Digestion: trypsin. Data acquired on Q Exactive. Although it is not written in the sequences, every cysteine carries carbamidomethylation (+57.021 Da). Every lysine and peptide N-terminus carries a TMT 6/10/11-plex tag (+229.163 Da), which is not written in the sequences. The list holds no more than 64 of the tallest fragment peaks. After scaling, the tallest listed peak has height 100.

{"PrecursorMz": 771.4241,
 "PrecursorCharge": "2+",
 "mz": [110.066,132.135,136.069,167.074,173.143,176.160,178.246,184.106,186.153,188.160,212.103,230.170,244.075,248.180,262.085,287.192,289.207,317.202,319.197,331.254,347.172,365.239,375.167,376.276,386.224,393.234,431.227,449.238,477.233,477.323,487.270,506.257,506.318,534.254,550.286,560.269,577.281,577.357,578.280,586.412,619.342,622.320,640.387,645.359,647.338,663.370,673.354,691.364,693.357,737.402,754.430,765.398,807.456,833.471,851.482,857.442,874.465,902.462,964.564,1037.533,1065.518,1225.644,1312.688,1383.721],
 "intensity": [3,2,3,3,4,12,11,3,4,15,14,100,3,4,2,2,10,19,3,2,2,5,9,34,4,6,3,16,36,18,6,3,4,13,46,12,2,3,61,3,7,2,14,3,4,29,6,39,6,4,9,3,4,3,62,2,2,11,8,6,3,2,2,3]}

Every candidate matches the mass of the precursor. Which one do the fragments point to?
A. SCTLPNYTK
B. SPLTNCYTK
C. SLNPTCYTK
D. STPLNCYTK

Candidate A, SCTLPNYTK. Tally of matched b and y ions: 13 for A, 7 for B, 7 for C and 7 for D.

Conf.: firm
Ions assigned:
ion	m/z
internal PN-CO	184.106
internal PN	212.103
tag ion	230.170
internal CT-H2O	244.075
internal CT	262.085
a(1)	289.207
b(1)	317.202
internal CTL	375.167
y(1)	376.276
a(2)	449.238
b(2)	477.233
y(2)	477.323
a(3)	550.286
b(3)-H2O	560.269
b(3)	578.280
y(3)	640.387
a(4)	663.370
b(4)-H2O	673.354
b(4)	691.364
y(4)-NH3	737.402
y(4)	754.430
y(5)-H2O	833.471
y(5)	851.482
a(6)	874.465
b(6)	902.462
y(6)	964.564
a(7)	1037.533
b(7)	1065.518
y(8)	1225.644